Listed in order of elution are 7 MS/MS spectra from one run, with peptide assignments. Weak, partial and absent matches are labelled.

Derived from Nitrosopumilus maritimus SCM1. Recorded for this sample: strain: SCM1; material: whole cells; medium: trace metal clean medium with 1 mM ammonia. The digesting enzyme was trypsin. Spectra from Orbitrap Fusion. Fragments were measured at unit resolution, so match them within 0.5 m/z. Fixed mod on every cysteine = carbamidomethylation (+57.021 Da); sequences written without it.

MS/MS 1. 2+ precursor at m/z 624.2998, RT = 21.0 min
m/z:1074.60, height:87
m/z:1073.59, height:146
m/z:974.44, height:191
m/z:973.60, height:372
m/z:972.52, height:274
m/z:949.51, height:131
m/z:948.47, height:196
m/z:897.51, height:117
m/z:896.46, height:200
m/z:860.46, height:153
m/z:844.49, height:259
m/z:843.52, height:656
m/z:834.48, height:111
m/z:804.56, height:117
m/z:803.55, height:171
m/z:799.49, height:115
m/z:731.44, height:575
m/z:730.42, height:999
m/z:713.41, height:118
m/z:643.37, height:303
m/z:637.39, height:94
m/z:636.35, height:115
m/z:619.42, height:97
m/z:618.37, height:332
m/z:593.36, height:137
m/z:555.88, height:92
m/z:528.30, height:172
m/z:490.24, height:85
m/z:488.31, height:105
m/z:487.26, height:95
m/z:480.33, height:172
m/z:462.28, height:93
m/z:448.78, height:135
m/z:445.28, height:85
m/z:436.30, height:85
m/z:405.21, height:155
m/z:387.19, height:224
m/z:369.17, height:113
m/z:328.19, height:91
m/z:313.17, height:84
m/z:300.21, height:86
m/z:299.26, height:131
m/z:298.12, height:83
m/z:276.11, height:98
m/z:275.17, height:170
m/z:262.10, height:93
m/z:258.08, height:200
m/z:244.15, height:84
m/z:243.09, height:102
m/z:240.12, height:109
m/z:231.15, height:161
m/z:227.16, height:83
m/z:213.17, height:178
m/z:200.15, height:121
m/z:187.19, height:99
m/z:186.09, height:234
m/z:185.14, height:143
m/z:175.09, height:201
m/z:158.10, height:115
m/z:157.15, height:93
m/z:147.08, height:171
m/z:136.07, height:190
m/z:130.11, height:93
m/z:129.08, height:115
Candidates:
1) SSTEISYAFSR | 0.99
Chemical formula: C54H82N14O20; Monoisotopic mass: 1246.5830 Da; Intensity explained: 47%; Backbone bonds with an ion: 7 of 10; Stretches of unproven order: A8-F9, S10-R11
Identified fragments:
m/z:1074.60, height:87, ion:y9 isotope
m/z:1073.59, height:146, ion:y9
m/z:974.44, height:191, ion:?
m/z:973.60, height:372, ion:?
m/z:972.52, height:274, ion:y8
m/z:949.51, height:131, ion:?
m/z:948.47, height:196, ion:?
m/z:897.51, height:117, ion:?
m/z:896.46, height:200, ion:?
m/z:860.46, height:153, ion:?
m/z:844.49, height:259, ion:y7 isotope
m/z:843.52, height:656, ion:y7
m/z:834.48, height:111, ion:?
m/z:804.56, height:117, ion:?
m/z:803.55, height:171, ion:?
m/z:799.49, height:115, ion:?
m/z:731.44, height:575, ion:y6 isotope
m/z:730.42, height:999, ion:y6
m/z:713.41, height:118, ion:y6-NH3
m/z:643.37, height:303, ion:y5
m/z:637.39, height:94, ion:?
m/z:636.35, height:115, ion:?
m/z:619.42, height:97, ion:?
m/z:618.37, height:332, ion:?
m/z:593.36, height:137, ion:?
m/z:555.88, height:92, ion:?
m/z:528.30, height:172, ion:?
m/z:490.24, height:85, ion:?
m/z:488.31, height:105, ion:?
m/z:487.26, height:95, ion:?
m/z:480.33, height:172, ion:y4
m/z:462.28, height:93, ion:y4-H2O
m/z:448.78, height:135, ion:?
m/z:445.28, height:85, ion:?
m/z:436.30, height:85, ion:?
m/z:405.21, height:155, ion:b4
m/z:387.19, height:224, ion:b4-H2O
m/z:369.17, height:113, ion:?
m/z:328.19, height:91, ion:?
m/z:313.17, height:84, ion:?
m/z:300.21, height:86, ion:?
m/z:299.26, height:131, ion:?
m/z:298.12, height:83, ion:?
m/z:276.11, height:98, ion:?
m/z:275.17, height:170, ion:?
m/z:262.10, height:93, ion:y2
m/z:258.08, height:200, ion:b3-H2O
m/z:244.15, height:84, ion:?
m/z:243.09, height:102, ion:?
m/z:240.12, height:109, ion:?
m/z:231.15, height:161, ion:?
m/z:227.16, height:83, ion:?
m/z:213.17, height:178, ion:?
m/z:200.15, height:121, ion:?
m/z:187.19, height:99, ion:?
m/z:186.09, height:234, ion:?
m/z:185.14, height:143, ion:?
m/z:175.09, height:201, ion:b2 or y1
m/z:158.10, height:115, ion:y1-NH3 or b2-NH3
m/z:157.15, height:93, ion:b2-H2O or y1-H2O
m/z:147.08, height:171, ion:a2
m/z:136.07, height:190, ion:imm Y
m/z:130.11, height:93, ion:?
m/z:129.08, height:115, ion:?

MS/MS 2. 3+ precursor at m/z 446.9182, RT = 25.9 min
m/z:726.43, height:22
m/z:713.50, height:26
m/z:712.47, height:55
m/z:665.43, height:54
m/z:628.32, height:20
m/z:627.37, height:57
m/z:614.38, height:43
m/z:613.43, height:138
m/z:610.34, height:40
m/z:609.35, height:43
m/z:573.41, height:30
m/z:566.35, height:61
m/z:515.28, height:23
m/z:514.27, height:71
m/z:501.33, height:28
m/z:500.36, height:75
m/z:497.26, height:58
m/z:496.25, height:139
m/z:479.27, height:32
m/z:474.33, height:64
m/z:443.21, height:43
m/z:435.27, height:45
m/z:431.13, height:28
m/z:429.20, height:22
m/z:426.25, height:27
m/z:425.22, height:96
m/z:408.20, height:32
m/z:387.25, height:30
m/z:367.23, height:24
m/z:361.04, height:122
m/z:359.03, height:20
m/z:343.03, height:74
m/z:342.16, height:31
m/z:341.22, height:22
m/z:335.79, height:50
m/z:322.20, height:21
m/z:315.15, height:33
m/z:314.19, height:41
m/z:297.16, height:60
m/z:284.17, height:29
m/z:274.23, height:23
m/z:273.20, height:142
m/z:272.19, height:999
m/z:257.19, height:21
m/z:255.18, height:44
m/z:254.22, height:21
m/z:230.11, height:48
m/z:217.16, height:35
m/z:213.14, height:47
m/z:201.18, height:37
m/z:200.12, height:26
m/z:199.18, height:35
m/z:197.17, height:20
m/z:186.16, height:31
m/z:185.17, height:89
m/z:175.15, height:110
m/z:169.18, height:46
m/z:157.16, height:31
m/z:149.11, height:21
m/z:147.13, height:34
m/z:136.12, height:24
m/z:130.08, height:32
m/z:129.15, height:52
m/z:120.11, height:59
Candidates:
1) EGQQALVIIDPR | 0.99
Chemical formula: C58H99N17O19; Monoisotopic mass: 1337.7303 Da; Intensity explained: 53%; Backbone bonds with an ion: 8 of 11; Stretches of unproven order: E1-Q4
Identified fragments:
m/z:726.43, height:22, ion:b7
m/z:713.50, height:26, ion:y6 isotope
m/z:712.47, height:55, ion:y6
m/z:665.43, height:54, ion:?
m/z:628.32, height:20, ion:b6 isotope
m/z:627.37, height:57, ion:b6
m/z:614.38, height:43, ion:y5 isotope
m/z:613.43, height:138, ion:y5
m/z:610.34, height:40, ion:?
m/z:609.35, height:43, ion:?
m/z:573.41, height:30, ion:?
m/z:566.35, height:61, ion:?
m/z:515.28, height:23, ion:b5 isotope
m/z:514.27, height:71, ion:b5
m/z:501.33, height:28, ion:y4 isotope
m/z:500.36, height:75, ion:y4
m/z:497.26, height:58, ion:?
m/z:496.25, height:139, ion:b5-H2O
m/z:479.27, height:32, ion:?
m/z:474.33, height:64, ion:?
m/z:443.21, height:43, ion:b4
m/z:435.27, height:45, ion:?
m/z:431.13, height:28, ion:?
m/z:429.20, height:22, ion:?
m/z:426.25, height:27, ion:?
m/z:425.22, height:96, ion:b4-H2O
m/z:408.20, height:32, ion:?
m/z:387.25, height:30, ion:y3
m/z:367.23, height:24, ion:?
m/z:361.04, height:122, ion:?
m/z:359.03, height:20, ion:?
m/z:343.03, height:74, ion:?
m/z:342.16, height:31, ion:?
m/z:341.22, height:22, ion:?
m/z:335.79, height:50, ion:?
m/z:322.20, height:21, ion:?
m/z:315.15, height:33, ion:?
m/z:314.19, height:41, ion:?
m/z:297.16, height:60, ion:b3-H2O
m/z:284.17, height:29, ion:?
m/z:274.23, height:23, ion:?
m/z:273.20, height:142, ion:?
m/z:272.19, height:999, ion:y2
m/z:257.19, height:21, ion:?
m/z:255.18, height:44, ion:?
m/z:254.22, height:21, ion:y2-H2O
m/z:230.11, height:48, ion:?
m/z:217.16, height:35, ion:?
m/z:213.14, height:47, ion:?
m/z:201.18, height:37, ion:?
m/z:200.12, height:26, ion:?
m/z:199.18, height:35, ion:?
m/z:197.17, height:20, ion:?
m/z:186.16, height:31, ion:?
m/z:185.17, height:89, ion:?
m/z:175.15, height:110, ion:y1
m/z:169.18, height:46, ion:?
m/z:157.16, height:31, ion:y1-H2O
m/z:149.11, height:21, ion:?
m/z:147.13, height:34, ion:?
m/z:136.12, height:24, ion:?
m/z:130.08, height:32, ion:?
m/z:129.15, height:52, ion:?
m/z:120.11, height:59, ion:?

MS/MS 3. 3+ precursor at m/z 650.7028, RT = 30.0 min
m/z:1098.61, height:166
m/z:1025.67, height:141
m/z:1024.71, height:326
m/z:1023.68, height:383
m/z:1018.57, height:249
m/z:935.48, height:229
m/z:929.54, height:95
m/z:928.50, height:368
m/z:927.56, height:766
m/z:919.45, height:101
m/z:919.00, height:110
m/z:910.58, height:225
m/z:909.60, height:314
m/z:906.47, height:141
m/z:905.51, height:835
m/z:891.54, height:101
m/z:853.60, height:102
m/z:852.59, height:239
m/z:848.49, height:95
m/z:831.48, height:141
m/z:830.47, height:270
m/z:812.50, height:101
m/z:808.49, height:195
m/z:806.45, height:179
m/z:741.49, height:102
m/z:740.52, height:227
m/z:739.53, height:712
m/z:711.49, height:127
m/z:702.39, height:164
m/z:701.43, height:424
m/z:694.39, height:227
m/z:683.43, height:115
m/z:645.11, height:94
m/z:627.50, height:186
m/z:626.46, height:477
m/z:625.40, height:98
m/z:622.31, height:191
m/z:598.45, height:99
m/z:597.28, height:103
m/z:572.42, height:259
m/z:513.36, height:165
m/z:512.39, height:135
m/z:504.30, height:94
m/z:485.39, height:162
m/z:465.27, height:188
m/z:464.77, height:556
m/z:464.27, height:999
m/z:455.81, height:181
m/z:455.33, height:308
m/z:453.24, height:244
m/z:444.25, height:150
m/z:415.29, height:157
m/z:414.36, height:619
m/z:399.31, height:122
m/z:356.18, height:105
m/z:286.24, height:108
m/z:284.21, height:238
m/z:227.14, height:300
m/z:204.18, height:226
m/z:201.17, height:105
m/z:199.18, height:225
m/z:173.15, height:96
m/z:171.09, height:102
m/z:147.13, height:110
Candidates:
1) KVGEVILLGNPEESAPLGK | 0.99
Chemical formula: C87H148N22O28; Monoisotopic mass: 1949.0833 Da; Intensity explained: 58%; Backbone bonds with an ion: 13 of 18; Stretches of unproven order: K1-V5, P16-L17
Identified fragments:
m/z:1098.61, height:166, ion:y11
m/z:1025.67, height:141, ion:?
m/z:1024.71, height:326, ion:?
m/z:1023.68, height:383, ion:b10
m/z:1018.57, height:249, ion:?
m/z:935.48, height:229, ion:?
m/z:929.54, height:95, ion:?
m/z:928.50, height:368, ion:y9 isotope
m/z:927.56, height:766, ion:y9
m/z:919.45, height:101, ion:?
m/z:919.00, height:110, ion:?
m/z:910.58, height:225, ion:b9 isotope
m/z:909.60, height:314, ion:b9
m/z:906.47, height:141, ion:?
m/z:905.51, height:835, ion:?
m/z:891.54, height:101, ion:?
m/z:853.60, height:102, ion:b8 isotope
m/z:852.59, height:239, ion:b8
m/z:848.49, height:95, ion:?
m/z:831.48, height:141, ion:y8 isotope
m/z:830.47, height:270, ion:y8
m/z:812.50, height:101, ion:y8-H2O
m/z:808.49, height:195, ion:b16-H2O 2+
m/z:806.45, height:179, ion:?
m/z:741.49, height:102, ion:?
m/z:740.52, height:227, ion:b7 isotope
m/z:739.53, height:712, ion:b7
m/z:711.49, height:127, ion:?
m/z:702.39, height:164, ion:y7 isotope
m/z:701.43, height:424, ion:y7
m/z:694.39, height:227, ion:?
m/z:683.43, height:115, ion:y7-H2O
m/z:645.11, height:94, ion:?
m/z:627.50, height:186, ion:b6 isotope
m/z:626.46, height:477, ion:b6
m/z:625.40, height:98, ion:b12 2+
m/z:622.31, height:191, ion:?
m/z:598.45, height:99, ion:?
m/z:597.28, height:103, ion:?
m/z:572.42, height:259, ion:y6
m/z:513.36, height:165, ion:b5
m/z:512.39, height:135, ion:b10 2+ or y10-H2O 2+
m/z:504.30, height:94, ion:?
m/z:485.39, height:162, ion:y5
m/z:465.27, height:188, ion:?
m/z:464.77, height:556, ion:?
m/z:464.27, height:999, ion:y9 2+
m/z:455.81, height:181, ion:?
m/z:455.33, height:308, ion:b9 2+
m/z:453.24, height:244, ion:?
m/z:444.25, height:150, ion:?
m/z:415.29, height:157, ion:y4 isotope
m/z:414.36, height:619, ion:y4
m/z:399.31, height:122, ion:?
m/z:356.18, height:105, ion:?
m/z:286.24, height:108, ion:?
m/z:284.21, height:238, ion:?
m/z:227.14, height:300, ion:?
m/z:204.18, height:226, ion:y2
m/z:201.17, height:105, ion:?
m/z:199.18, height:225, ion:?
m/z:173.15, height:96, ion:?
m/z:171.09, height:102, ion:?
m/z:147.13, height:110, ion:y1

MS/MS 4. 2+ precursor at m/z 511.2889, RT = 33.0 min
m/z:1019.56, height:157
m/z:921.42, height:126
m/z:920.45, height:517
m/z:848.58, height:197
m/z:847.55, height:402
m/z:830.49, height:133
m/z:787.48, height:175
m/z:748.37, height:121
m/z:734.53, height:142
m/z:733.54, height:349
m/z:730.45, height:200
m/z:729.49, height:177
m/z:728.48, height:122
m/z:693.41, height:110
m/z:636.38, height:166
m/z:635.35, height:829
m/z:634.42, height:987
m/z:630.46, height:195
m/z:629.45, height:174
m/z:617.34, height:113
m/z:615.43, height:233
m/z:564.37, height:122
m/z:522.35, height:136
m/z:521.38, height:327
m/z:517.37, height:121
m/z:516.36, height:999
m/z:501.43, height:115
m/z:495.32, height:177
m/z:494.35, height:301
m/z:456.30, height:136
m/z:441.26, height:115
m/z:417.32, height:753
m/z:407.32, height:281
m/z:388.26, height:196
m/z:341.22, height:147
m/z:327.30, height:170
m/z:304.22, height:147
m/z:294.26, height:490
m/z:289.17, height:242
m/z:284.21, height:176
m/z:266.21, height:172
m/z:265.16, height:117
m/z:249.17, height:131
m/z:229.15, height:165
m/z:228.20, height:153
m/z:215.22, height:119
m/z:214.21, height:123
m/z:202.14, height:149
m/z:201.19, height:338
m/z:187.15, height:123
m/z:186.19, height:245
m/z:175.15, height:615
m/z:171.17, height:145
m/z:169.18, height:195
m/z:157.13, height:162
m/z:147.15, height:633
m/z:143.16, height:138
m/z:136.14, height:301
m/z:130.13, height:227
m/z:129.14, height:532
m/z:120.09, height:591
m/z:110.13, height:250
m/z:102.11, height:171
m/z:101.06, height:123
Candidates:
1) SSNVLNIFK | 0.99
Chemical formula: C46H76N12O14; Monoisotopic mass: 1020.5604 Da; Intensity explained: 41%; Backbone bonds with an ion: 6 of 8; Stretches of unproven order: F8-K9
Identified fragments:
m/z:1019.56, height:157, ion:?
m/z:921.42, height:126, ion:?
m/z:920.45, height:517, ion:?
m/z:848.58, height:197, ion:y7 isotope
m/z:847.55, height:402, ion:y7
m/z:830.49, height:133, ion:y7-NH3
m/z:787.48, height:175, ion:?
m/z:748.37, height:121, ion:?
m/z:734.53, height:142, ion:y6 isotope
m/z:733.54, height:349, ion:y6
m/z:730.45, height:200, ion:?
m/z:729.49, height:177, ion:?
m/z:728.48, height:122, ion:b7
m/z:693.41, height:110, ion:?
m/z:636.38, height:166, ion:?
m/z:635.35, height:829, ion:?
m/z:634.42, height:987, ion:y5
m/z:630.46, height:195, ion:?
m/z:629.45, height:174, ion:?
m/z:617.34, height:113, ion:?
m/z:615.43, height:233, ion:b6
m/z:564.37, height:122, ion:?
m/z:522.35, height:136, ion:y4 isotope
m/z:521.38, height:327, ion:y4
m/z:517.37, height:121, ion:?
m/z:516.36, height:999, ion:?
m/z:501.43, height:115, ion:b5
m/z:495.32, height:177, ion:?
m/z:494.35, height:301, ion:?
m/z:456.30, height:136, ion:?
m/z:441.26, height:115, ion:?
m/z:417.32, height:753, ion:?
m/z:407.32, height:281, ion:y3
m/z:388.26, height:196, ion:b4
m/z:341.22, height:147, ion:?
m/z:327.30, height:170, ion:?
m/z:304.22, height:147, ion:?
m/z:294.26, height:490, ion:y2
m/z:289.17, height:242, ion:b3
m/z:284.21, height:176, ion:?
m/z:266.21, height:172, ion:?
m/z:265.16, height:117, ion:?
m/z:249.17, height:131, ion:?
m/z:229.15, height:165, ion:?
m/z:228.20, height:153, ion:?
m/z:215.22, height:119, ion:?
m/z:214.21, height:123, ion:?
m/z:202.14, height:149, ion:?
m/z:201.19, height:338, ion:?
m/z:187.15, height:123, ion:?
m/z:186.19, height:245, ion:?
m/z:175.15, height:615, ion:b2
m/z:171.17, height:145, ion:?
m/z:169.18, height:195, ion:?
m/z:157.13, height:162, ion:b2-H2O
m/z:147.15, height:633, ion:y1 or a2
m/z:143.16, height:138, ion:?
m/z:136.14, height:301, ion:?
m/z:130.13, height:227, ion:?
m/z:129.14, height:532, ion:y1-H2O
m/z:120.09, height:591, ion:imm F
m/z:110.13, height:250, ion:?
m/z:102.11, height:171, ion:?
m/z:101.06, height:123, ion:?

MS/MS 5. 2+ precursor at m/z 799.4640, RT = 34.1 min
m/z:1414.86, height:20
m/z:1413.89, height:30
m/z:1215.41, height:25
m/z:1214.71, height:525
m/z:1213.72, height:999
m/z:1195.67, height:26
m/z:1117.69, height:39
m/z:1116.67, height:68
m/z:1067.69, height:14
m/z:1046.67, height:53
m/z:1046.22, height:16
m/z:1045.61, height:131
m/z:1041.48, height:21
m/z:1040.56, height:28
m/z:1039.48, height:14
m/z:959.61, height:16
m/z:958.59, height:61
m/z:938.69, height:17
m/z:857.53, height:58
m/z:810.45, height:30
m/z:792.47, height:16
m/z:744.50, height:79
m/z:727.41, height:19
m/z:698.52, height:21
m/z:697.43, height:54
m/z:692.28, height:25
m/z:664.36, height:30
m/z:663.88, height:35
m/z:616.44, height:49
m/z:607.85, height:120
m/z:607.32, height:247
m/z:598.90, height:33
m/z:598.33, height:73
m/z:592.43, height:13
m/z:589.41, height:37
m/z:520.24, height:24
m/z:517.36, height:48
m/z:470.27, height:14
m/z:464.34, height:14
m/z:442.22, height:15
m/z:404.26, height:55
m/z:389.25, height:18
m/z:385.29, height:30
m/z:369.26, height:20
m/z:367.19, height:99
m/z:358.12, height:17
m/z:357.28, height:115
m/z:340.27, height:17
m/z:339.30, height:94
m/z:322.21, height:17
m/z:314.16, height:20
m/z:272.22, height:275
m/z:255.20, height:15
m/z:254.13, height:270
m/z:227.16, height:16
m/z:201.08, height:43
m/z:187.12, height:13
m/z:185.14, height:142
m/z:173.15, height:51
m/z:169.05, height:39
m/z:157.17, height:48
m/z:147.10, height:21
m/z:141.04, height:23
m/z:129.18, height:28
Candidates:
1) LASLPASTIQVLGAEK | 0.99
Chemical formula: C71H124N18O23; Monoisotopic mass: 1596.9087 Da; Intensity explained: 76%; Backbone bonds with an ion: 12 of 15; Stretches of unproven order: L1-A2, G13-E15
Identified fragments:
m/z:1414.86, height:20, ion:y14 isotope
m/z:1413.89, height:30, ion:y14
m/z:1215.41, height:25, ion:?
m/z:1214.71, height:525, ion:y12 isotope
m/z:1213.72, height:999, ion:y12
m/z:1195.67, height:26, ion:y12-H2O
m/z:1117.69, height:39, ion:y11 isotope
m/z:1116.67, height:68, ion:y11
m/z:1067.69, height:14, ion:?
m/z:1046.67, height:53, ion:?
m/z:1046.22, height:16, ion:?
m/z:1045.61, height:131, ion:y10
m/z:1041.48, height:21, ion:?
m/z:1040.56, height:28, ion:?
m/z:1039.48, height:14, ion:?
m/z:959.61, height:16, ion:y9 isotope
m/z:958.59, height:61, ion:y9
m/z:938.69, height:17, ion:?
m/z:857.53, height:58, ion:y8
m/z:810.45, height:30, ion:?
m/z:792.47, height:16, ion:?
m/z:744.50, height:79, ion:y7
m/z:727.41, height:19, ion:?
m/z:698.52, height:21, ion:?
m/z:697.43, height:54, ion:?
m/z:692.28, height:25, ion:?
m/z:664.36, height:30, ion:?
m/z:663.88, height:35, ion:y13 2+
m/z:616.44, height:49, ion:y6
m/z:607.85, height:120, ion:?
m/z:607.32, height:247, ion:y12 2+
m/z:598.90, height:33, ion:?
m/z:598.33, height:73, ion:?
m/z:592.43, height:13, ion:?
m/z:589.41, height:37, ion:?
m/z:520.24, height:24, ion:?
m/z:517.36, height:48, ion:y5
m/z:470.27, height:14, ion:?
m/z:464.34, height:14, ion:b5-H2O
m/z:442.22, height:15, ion:?
m/z:404.26, height:55, ion:y4
m/z:389.25, height:18, ion:?
m/z:385.29, height:30, ion:b4
m/z:369.26, height:20, ion:?
m/z:367.19, height:99, ion:b4-H2O
m/z:358.12, height:17, ion:?
m/z:357.28, height:115, ion:a4
m/z:340.27, height:17, ion:?
m/z:339.30, height:94, ion:?
m/z:322.21, height:17, ion:?
m/z:314.16, height:20, ion:?
m/z:272.22, height:275, ion:b3
m/z:255.20, height:15, ion:?
m/z:254.13, height:270, ion:b3-H2O
m/z:227.16, height:16, ion:?
m/z:201.08, height:43, ion:?
m/z:187.12, height:13, ion:?
m/z:185.14, height:142, ion:b2
m/z:173.15, height:51, ion:?
m/z:169.05, height:39, ion:?
m/z:157.17, height:48, ion:a2
m/z:147.10, height:21, ion:y1
m/z:141.04, height:23, ion:?
m/z:129.18, height:28, ion:y1-H2O

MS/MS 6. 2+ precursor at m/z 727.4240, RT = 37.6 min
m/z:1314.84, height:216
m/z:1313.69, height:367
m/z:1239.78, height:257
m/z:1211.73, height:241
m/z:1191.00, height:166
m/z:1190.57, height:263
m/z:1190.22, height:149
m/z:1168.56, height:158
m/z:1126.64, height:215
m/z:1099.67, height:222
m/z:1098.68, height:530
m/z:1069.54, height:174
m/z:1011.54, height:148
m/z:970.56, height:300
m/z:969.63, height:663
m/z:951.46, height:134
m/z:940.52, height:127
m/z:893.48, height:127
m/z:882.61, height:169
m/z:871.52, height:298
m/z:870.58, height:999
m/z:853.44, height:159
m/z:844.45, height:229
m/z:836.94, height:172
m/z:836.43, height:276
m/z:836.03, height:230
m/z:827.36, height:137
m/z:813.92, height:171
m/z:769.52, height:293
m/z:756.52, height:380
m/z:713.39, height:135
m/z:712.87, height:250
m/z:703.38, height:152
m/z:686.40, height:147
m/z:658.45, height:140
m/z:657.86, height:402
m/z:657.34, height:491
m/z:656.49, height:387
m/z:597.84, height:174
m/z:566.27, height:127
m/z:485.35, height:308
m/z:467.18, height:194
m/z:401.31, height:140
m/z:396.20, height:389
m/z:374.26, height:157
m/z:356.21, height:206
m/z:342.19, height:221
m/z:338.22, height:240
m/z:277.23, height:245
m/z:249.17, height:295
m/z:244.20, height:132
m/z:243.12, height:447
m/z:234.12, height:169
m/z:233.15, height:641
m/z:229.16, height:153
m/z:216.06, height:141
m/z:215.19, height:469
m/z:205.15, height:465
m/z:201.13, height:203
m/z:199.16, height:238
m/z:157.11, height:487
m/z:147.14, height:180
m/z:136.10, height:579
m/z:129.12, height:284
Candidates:
1) EILEVNGNALLLR | 0.99
Chemical formula: C64H112N18O20; Monoisotopic mass: 1452.8300 Da; Intensity explained: 36%; Backbone bonds with an ion: 7 of 12; Stretches of unproven order: E1-I2, G7-A9, L11-R13
Identified fragments:
m/z:1314.84, height:216, ion:?
m/z:1313.69, height:367, ion:?
m/z:1239.78, height:257, ion:?
m/z:1211.73, height:241, ion:y11
m/z:1191.00, height:166, ion:?
m/z:1190.57, height:263, ion:?
m/z:1190.22, height:149, ion:?
m/z:1168.56, height:158, ion:?
m/z:1126.64, height:215, ion:?
m/z:1099.67, height:222, ion:y10 isotope
m/z:1098.68, height:530, ion:y10
m/z:1069.54, height:174, ion:?
m/z:1011.54, height:148, ion:?
m/z:970.56, height:300, ion:y9 isotope
m/z:969.63, height:663, ion:y9
m/z:951.46, height:134, ion:?
m/z:940.52, height:127, ion:b9
m/z:893.48, height:127, ion:?
m/z:882.61, height:169, ion:?
m/z:871.52, height:298, ion:y8 isotope
m/z:870.58, height:999, ion:y8
m/z:853.44, height:159, ion:?
m/z:844.45, height:229, ion:?
m/z:836.94, height:172, ion:?
m/z:836.43, height:276, ion:?
m/z:836.03, height:230, ion:?
m/z:827.36, height:137, ion:?
m/z:813.92, height:171, ion:?
m/z:769.52, height:293, ion:?
m/z:756.52, height:380, ion:y7
m/z:713.39, height:135, ion:?
m/z:712.87, height:250, ion:?
m/z:703.38, height:152, ion:?
m/z:686.40, height:147, ion:?
m/z:658.45, height:140, ion:?
m/z:657.86, height:402, ion:?
m/z:657.34, height:491, ion:?
m/z:656.49, height:387, ion:?
m/z:597.84, height:174, ion:?
m/z:566.27, height:127, ion:b5-H2O
m/z:485.35, height:308, ion:b4 or y9 2+
m/z:467.18, height:194, ion:?
m/z:401.31, height:140, ion:y3
m/z:396.20, height:389, ion:?
m/z:374.26, height:157, ion:?
m/z:356.21, height:206, ion:b3
m/z:342.19, height:221, ion:?
m/z:338.22, height:240, ion:b3-H2O
m/z:277.23, height:245, ion:?
m/z:249.17, height:295, ion:?
m/z:244.20, height:132, ion:?
m/z:243.12, height:447, ion:b2
m/z:234.12, height:169, ion:?
m/z:233.15, height:641, ion:?
m/z:229.16, height:153, ion:?
m/z:216.06, height:141, ion:?
m/z:215.19, height:469, ion:a2
m/z:205.15, height:465, ion:?
m/z:201.13, height:203, ion:?
m/z:199.16, height:238, ion:?
m/z:157.11, height:487, ion:y1-H2O
m/z:147.14, height:180, ion:?
m/z:136.10, height:579, ion:?
m/z:129.12, height:284, ion:?

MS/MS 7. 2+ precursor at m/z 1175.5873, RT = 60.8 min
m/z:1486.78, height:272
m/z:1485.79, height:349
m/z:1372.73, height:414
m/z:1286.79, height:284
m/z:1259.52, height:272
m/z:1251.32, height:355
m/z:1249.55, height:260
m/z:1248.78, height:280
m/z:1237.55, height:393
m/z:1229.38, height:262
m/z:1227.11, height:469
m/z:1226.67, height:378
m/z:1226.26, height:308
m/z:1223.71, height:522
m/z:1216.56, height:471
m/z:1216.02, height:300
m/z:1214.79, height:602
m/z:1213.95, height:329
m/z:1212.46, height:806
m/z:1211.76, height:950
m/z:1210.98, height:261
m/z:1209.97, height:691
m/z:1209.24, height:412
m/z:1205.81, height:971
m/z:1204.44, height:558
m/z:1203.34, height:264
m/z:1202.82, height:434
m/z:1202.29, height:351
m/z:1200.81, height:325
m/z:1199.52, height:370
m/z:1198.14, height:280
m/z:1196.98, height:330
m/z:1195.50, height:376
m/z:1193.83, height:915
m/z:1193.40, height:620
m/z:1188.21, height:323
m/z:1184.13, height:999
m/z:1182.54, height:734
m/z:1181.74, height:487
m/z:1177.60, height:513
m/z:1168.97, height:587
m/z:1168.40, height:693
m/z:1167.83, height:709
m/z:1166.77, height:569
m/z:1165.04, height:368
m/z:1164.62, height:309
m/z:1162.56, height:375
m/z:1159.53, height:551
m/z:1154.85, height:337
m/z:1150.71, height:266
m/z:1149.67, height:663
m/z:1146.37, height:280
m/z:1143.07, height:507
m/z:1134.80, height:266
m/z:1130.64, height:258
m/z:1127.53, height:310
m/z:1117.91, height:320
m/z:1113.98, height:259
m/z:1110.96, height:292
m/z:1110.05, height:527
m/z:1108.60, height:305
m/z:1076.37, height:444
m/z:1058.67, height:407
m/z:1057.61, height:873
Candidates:
1) DFDSLSSIITDVPAEINSAIDK | 0.60
Identified fragments:
m/z:1486.78, height:272, ion:y14 isotope
m/z:1485.79, height:349, ion:y14
m/z:1372.73, height:414, ion:y13
m/z:1286.79, height:284, ion:?
m/z:1259.52, height:272, ion:?
m/z:1251.32, height:355, ion:?
m/z:1249.55, height:260, ion:?
m/z:1248.78, height:280, ion:?
m/z:1237.55, height:393, ion:?
m/z:1229.38, height:262, ion:?
m/z:1227.11, height:469, ion:?
m/z:1226.67, height:378, ion:?
m/z:1226.26, height:308, ion:?
m/z:1223.71, height:522, ion:?
m/z:1216.56, height:471, ion:?
m/z:1216.02, height:300, ion:?
m/z:1214.79, height:602, ion:?
m/z:1213.95, height:329, ion:?
m/z:1212.46, height:806, ion:?
m/z:1211.76, height:950, ion:?
m/z:1210.98, height:261, ion:?
m/z:1209.97, height:691, ion:?
m/z:1209.24, height:412, ion:?
m/z:1205.81, height:971, ion:?
m/z:1204.44, height:558, ion:?
m/z:1203.34, height:264, ion:?
m/z:1202.82, height:434, ion:?
m/z:1202.29, height:351, ion:?
m/z:1200.81, height:325, ion:?
m/z:1199.52, height:370, ion:?
m/z:1198.14, height:280, ion:?
m/z:1196.98, height:330, ion:?
m/z:1195.50, height:376, ion:?
m/z:1193.83, height:915, ion:?
m/z:1193.40, height:620, ion:?
m/z:1188.21, height:323, ion:?
m/z:1184.13, height:999, ion:?
m/z:1182.54, height:734, ion:?
m/z:1181.74, height:487, ion:?
m/z:1177.60, height:513, ion:?
m/z:1168.97, height:587, ion:?
m/z:1168.40, height:693, ion:?
m/z:1167.83, height:709, ion:?
m/z:1166.77, height:569, ion:parent-H2O 2+
m/z:1165.04, height:368, ion:?
m/z:1164.62, height:309, ion:?
m/z:1162.56, height:375, ion:?
m/z:1159.53, height:551, ion:?
m/z:1154.85, height:337, ion:?
m/z:1150.71, height:266, ion:?
m/z:1149.67, height:663, ion:?
m/z:1146.37, height:280, ion:?
m/z:1143.07, height:507, ion:?
m/z:1134.80, height:266, ion:?
m/z:1130.64, height:258, ion:?
m/z:1127.53, height:310, ion:?
m/z:1117.91, height:320, ion:?
m/z:1113.98, height:259, ion:?
m/z:1110.96, height:292, ion:?
m/z:1110.05, height:527, ion:?
m/z:1108.60, height:305, ion:?
m/z:1076.37, height:444, ion:?
m/z:1058.67, height:407, ion:y10 isotope
m/z:1057.61, height:873, ion:y10